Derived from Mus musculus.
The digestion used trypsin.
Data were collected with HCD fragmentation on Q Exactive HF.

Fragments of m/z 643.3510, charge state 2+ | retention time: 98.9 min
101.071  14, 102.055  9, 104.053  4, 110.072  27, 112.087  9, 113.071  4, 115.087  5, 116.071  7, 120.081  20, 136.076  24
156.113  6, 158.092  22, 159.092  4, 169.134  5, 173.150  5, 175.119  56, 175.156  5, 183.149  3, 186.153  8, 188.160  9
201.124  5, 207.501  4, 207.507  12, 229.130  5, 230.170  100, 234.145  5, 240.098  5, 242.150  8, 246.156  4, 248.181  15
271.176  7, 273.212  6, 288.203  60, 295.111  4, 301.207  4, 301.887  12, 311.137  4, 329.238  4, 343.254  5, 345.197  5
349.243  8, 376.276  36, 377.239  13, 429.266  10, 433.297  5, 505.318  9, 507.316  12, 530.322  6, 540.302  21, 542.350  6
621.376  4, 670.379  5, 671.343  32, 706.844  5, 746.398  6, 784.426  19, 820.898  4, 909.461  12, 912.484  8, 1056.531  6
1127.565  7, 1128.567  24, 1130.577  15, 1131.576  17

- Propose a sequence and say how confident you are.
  {"[TMT6plex]-FYMLQQAR": 0.99}

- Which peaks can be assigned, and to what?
  imm Q	101.071
imm M	104.053
imm R-NH3	112.087
imm F	120.081
imm Y	136.076
y1-NH3	158.092
y1	175.119
y2-NH3	229.130
cleaved tag	230.170
y2	246.156
a1	349.243
b1	377.239
b2	540.302
b3	671.343
y6	746.398
b4	784.426
y7	909.461
b5	912.484